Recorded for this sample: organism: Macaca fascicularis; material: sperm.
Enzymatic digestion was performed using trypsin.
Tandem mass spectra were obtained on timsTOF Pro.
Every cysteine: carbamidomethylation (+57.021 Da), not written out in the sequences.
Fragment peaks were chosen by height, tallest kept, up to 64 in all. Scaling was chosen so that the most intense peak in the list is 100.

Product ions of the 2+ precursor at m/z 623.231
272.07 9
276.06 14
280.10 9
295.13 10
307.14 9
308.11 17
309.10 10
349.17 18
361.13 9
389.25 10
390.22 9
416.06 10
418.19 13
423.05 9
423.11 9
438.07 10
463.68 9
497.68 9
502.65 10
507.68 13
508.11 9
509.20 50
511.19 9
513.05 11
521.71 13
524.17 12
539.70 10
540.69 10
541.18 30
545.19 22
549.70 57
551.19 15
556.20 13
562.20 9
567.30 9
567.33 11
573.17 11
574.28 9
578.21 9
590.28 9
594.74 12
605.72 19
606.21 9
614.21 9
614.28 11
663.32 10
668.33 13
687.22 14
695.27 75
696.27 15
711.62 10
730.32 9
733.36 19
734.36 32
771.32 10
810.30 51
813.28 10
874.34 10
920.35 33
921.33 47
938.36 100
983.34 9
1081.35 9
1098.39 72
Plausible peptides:
#1 FCQDWCDSK - confident, 99%
Modified residues: only the fixed ones
Formula: C52H72N14O18S2
Calculated monoisotopic mass: 1244.4590 Da
Explained intensity: 51%
Backbone bonds with an ion: 6 of 8
Observed mass: 1244.447 Da
Fragment assignments:
mz,ion
349.17,y3
509.20,y4
695.27,y5
810.30,y6
938.36,y7
1098.39,y8
549.70,y8++
308.11,b2
551.19,b4
920.35,y7-H2O
921.33,y7-NH3
540.69,y8-H2O++
541.18,y8-NH3++
1081.35,b8-H2O